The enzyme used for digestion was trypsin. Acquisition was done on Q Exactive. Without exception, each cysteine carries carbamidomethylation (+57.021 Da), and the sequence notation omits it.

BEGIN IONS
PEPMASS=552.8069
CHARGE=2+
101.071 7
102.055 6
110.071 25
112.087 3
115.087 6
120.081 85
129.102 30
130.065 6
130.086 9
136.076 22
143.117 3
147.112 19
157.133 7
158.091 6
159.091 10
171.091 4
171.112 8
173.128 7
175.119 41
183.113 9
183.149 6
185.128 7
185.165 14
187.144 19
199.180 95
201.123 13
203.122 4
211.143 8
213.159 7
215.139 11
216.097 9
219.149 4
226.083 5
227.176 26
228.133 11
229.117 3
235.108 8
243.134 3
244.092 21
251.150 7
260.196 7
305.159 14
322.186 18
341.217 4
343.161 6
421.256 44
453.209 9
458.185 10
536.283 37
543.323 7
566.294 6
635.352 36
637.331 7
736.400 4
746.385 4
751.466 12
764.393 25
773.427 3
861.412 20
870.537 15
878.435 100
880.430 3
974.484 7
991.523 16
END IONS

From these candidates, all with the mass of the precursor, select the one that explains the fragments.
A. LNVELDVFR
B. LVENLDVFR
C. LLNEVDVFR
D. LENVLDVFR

It is C, LLNEVDVFR.

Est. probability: 99%
Peak labels:
  175.119 y1
  322.186 y2
  421.256 y3
  536.283 y4
  635.352 y5
  764.393 y6
  878.435 y7
  991.523 y8
  227.176 b2
  341.217 b3
  158.091 y1-NH3
  305.159 y2-NH3
  746.385 y6-H2O
  861.412 y7-NH3
  974.484 y8-NH3
  199.180 a2
  201.123 int. EV-CO
  216.097 int. NE-CO
  226.083 int. NE-H2O
  228.133 int. LN
  229.117 int. EV
  244.092 int. NE
  343.161 int. NEV
  458.185 int. NEVD
  102.055 Imm-E
  112.087 Imm-R-NH3
  120.081 Imm-F